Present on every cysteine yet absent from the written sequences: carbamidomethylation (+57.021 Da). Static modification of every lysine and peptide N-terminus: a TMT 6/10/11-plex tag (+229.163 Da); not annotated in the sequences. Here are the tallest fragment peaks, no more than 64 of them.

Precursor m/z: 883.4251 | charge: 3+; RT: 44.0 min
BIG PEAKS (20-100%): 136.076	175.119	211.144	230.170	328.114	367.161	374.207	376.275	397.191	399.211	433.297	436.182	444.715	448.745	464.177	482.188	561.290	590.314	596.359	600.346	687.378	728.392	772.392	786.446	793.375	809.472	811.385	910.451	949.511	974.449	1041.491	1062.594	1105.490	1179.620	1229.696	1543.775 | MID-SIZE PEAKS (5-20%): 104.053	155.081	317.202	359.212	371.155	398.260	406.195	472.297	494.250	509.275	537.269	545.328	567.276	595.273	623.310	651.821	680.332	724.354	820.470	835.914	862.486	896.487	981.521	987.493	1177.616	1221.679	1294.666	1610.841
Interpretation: SPM(ox)YSYMPGPDDIYVSPSQIR [confident, 99%]
Elemental formula: C115[13C]4H179N26[15N]O37S2 | Monoisotopic mass: 2647.2501 Da | Mass error: +1.3 ppm | Share of listed intensity explained: 52% | Cleavages seen: 13 of 20 | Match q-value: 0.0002 | From protein: Transcription termination factor Rho (rho, A0A6P1ZIF2) | Organism: Oceanidesulfovibrio marinus | Precursor neutral mass: 2647.253 Da | Order not fixed by the main ion series: P2-M3, P8-D11, P17-I20
Fragment annotation: {"104.053": "Imm-M", "136.076": "Imm-Y", "175.119": "y1+", "230.170": "cleaved tag", "317.202": "b1+", "328.114": "internal PDD", "367.161": "internal PGPD", "482.188": "internal PGPDD", "561.290": "b3+", "595.273": "internal PGPDDI", "600.346": "y5+", "687.378": "y6+", "724.354": "b4+", "772.392": "y14++", "786.446": "y7+", "793.375": "b5-H2O+", "811.385": "b5+", "910.451": "b6-CH4SO+", "949.511": "y8+", "974.449": "b6+", "1041.491": "b7-CH4SO+", "1062.594": "y9+", "1105.490": "b7+", "1177.616": "y10+", "1543.775": "y14+"}

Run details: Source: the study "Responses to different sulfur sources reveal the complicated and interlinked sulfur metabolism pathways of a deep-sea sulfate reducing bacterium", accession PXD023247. Organism of origin: Oceanidesulfovibrio marinus. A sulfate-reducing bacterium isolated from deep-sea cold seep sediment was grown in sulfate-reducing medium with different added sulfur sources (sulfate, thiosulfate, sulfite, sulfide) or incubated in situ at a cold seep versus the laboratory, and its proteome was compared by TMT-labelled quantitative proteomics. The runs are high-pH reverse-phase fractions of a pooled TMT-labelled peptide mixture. Sample details: run type: fraction series; strain: CS1; material: cells. The digestion used trypsin. MS/MS on Q Exactive Plus, fragmentation by HCD.